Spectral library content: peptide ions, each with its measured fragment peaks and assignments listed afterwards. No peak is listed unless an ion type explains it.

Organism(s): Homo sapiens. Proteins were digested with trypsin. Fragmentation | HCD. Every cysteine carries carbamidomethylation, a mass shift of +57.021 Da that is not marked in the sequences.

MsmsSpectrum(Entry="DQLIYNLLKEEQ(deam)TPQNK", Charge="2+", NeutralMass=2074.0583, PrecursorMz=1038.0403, data={
    101.072: (4, "imm(Q)"),
    129.103: (25, "y1-H2O"),
    130.087: (5, "y1-NH3"),
    136.076: (22, "imm(Y)"),
    147.113: (5, "y1"),
    198.125: (4, "int. PQ-CO"),
    216.099: (4, "a2"),
    226.084: (5, "b2-H2O"),
    226.119: (11, "int. PQ"),
    227.068: (5, "b2-NH3"),
    244.094: (100, "b2"),
    244.131: (4, "y2-NH3"),
    261.157: (18, "y2"),
    278.115: (5, "int. YN"),
    357.178: (67, "b3"),
    391.198: (6, "int. IYN"),
    469.248: (12, "y4-NH3"),
    470.264: (22, "b4"),
    486.269: (55, "y4"),
    504.282: (12, "int. LIYN"),
    587.320: (14, "y5"),
    803.407: (5, "y13++"),
    803.914: (6, "y13++ M+1"),
    843.432: (4, "b7-NH3"),
    845.390: (7, "y7"),
    859.959: (5, "y14++"),
    860.457: (19, "b7"),
    974.434: (12, "y8"),
    1029.533: (17, "precursor-NH3++"),
    1102.544: (17, "y9"),
    1215.621: (19, "y10"),
    1230.675: (4, "b10"),
    1442.739: (5, "y12")
})
Confidence in the match: confident, 99%